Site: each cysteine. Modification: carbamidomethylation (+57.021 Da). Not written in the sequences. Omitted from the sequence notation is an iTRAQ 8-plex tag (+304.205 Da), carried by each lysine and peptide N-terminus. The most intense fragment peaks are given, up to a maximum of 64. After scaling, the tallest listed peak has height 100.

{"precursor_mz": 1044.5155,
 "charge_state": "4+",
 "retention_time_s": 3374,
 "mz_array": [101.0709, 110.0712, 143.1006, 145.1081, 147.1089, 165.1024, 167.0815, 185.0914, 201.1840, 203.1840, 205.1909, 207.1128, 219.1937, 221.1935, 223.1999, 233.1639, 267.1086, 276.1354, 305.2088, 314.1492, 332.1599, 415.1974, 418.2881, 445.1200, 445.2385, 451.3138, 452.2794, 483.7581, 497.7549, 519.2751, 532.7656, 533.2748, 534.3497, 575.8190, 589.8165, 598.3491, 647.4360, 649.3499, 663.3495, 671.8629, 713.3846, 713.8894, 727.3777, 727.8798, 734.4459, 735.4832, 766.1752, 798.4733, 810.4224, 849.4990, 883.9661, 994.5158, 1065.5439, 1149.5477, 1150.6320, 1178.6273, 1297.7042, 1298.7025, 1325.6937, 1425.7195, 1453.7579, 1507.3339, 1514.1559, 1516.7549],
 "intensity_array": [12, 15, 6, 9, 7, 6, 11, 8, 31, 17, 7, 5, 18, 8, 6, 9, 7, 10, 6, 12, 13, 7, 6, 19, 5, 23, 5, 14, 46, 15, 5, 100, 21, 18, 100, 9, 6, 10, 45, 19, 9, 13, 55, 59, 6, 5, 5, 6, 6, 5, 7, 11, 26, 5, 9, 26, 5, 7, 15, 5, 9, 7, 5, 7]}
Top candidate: FRCPEALFQPSFLGM[Oxidation]ESCGIHETTFNSIM[Oxidation]K
Probability correct: 90%
Chemical formula: C170[13C]14H284N46[15N]2O54S4
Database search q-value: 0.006
Order taken from the database: R2-E5, P10-N26, S27-I28
Peaks accounted for:
101.07	imm(Q)
110.07	imm(H)
167.08	int PS-H2O
185.09	int PS
267.11	int HE
276.14	int FQ
305.21	whole tag
314.15	int PSF-H2O
332.16	int PSF
445.24	int PSFL
451.31	y1
452.28	b1
497.75	b5++
533.27	b6++
534.35	y2-CH4SO
589.82	b7++
598.35	y2
647.44	y3-CH4SO
663.35	b8++
727.38	b9++
727.88	b9++ M+1
798.47	y4
810.42	b11-H2O++
994.52	b5
1065.54	b6
1150.63	a7
1178.63	b7
1297.70	a8
1298.70	a8 M+1
1325.69	b8
1453.76	b9

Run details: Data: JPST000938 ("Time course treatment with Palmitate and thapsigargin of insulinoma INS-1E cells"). Organism(s): Rattus rattus. Digestion: trypsin. Acquisition: HCD on LTQ Orbitrap Velos.